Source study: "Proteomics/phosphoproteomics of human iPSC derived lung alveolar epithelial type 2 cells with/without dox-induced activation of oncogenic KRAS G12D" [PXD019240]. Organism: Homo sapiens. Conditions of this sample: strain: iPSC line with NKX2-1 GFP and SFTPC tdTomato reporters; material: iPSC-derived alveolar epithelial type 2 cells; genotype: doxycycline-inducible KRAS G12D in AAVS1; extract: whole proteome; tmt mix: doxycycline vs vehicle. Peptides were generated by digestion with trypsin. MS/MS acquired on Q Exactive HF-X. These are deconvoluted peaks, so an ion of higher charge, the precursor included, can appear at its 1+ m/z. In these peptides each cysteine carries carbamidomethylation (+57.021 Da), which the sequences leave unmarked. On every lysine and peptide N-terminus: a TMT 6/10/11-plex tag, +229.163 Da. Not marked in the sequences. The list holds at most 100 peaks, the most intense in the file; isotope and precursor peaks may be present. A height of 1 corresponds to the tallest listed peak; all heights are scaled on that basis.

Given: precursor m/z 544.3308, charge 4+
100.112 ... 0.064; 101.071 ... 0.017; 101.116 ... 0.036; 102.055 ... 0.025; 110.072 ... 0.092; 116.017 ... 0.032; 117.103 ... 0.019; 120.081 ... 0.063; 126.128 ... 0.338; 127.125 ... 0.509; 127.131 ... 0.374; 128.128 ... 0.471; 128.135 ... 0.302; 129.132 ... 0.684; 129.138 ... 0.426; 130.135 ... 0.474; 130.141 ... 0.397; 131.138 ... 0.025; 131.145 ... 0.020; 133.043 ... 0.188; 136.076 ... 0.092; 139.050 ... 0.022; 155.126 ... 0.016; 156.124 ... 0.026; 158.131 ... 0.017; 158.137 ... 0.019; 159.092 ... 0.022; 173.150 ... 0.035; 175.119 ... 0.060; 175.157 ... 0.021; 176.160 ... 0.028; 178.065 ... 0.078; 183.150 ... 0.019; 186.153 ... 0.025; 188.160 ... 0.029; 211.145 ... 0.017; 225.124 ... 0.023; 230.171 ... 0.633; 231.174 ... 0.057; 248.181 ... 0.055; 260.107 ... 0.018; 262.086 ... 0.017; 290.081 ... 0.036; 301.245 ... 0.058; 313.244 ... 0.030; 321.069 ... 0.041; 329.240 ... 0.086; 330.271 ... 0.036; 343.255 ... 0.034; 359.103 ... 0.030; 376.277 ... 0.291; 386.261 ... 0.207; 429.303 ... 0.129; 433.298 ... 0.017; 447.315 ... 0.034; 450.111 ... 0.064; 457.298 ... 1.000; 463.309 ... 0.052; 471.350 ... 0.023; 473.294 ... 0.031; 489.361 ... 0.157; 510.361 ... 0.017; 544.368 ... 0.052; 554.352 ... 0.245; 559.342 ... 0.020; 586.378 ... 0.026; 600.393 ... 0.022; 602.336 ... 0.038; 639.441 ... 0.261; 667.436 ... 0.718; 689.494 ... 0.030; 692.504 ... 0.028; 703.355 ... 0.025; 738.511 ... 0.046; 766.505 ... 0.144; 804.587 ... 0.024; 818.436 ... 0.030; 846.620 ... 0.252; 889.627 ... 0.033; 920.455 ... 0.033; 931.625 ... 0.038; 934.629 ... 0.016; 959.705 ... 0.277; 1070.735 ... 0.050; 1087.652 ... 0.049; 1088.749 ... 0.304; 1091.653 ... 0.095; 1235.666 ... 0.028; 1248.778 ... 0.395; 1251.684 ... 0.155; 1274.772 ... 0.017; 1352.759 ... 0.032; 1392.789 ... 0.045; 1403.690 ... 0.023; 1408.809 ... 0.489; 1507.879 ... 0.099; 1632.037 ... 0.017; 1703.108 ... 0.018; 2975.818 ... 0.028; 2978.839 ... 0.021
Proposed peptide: VGAPLVCCEIKLK
Chance of being right: 99%
Mods: only the fixed ones
Molecular formula: C89[13C]12H175N20[15N]3O24S2
Calculated mass: 2173.2935 Da
Error: +0.3 ppm
Matched intensity: 84%
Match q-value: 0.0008
Protein match: Fatty acid CoA ligase Acsl3 (ACSL3, O95573)
Precursor neutral mass: 2173.294 Da
Order taken from the database: none
Fragment ions: 457.298 -> b3+, 667.436 -> b5+, 129.132 -> tag reporter, 230.171 -> tag ion, 127.125 -> tag reporter, 1408.809 -> y7+, 130.135 -> tag reporter, 128.128 -> tag reporter, 129.138 -> tag reporter, 130.141 -> tag reporter, 1248.778 -> y6+, 127.131 -> tag reporter, 126.128 -> tag reporter, 1088.749 -> y5+, 128.135 -> tag reporter, 376.277 -> y1+, 959.705 -> y4+, 639.441 -> a5+, 846.620 -> y3+, 554.352 -> b4+, 386.261 -> b2+, 133.043 -> imm(C(cam)), 489.361 -> y2+, 766.505 -> b6+, 429.303 -> a3+, 1507.879 -> y8+, 329.240 -> b1+, 450.111 -> CCE internal, 301.245 -> a1+, 231.174 -> tag ion iso1, 1070.735 -> y5-H2O+, 1087.652 -> parent++, 738.511 -> a6+, 321.069 -> CC internal, 290.081 -> CE internal, 102.055 -> imm(E), 131.138 -> tag reporter, 471.350 -> y2-H2O+, 600.393 -> EIK internal, 131.145 -> tag reporter, 183.150 -> PL-CO internal, 260.107 -> VC internal, 211.145 -> PL internal, 262.086 -> CE-CO internal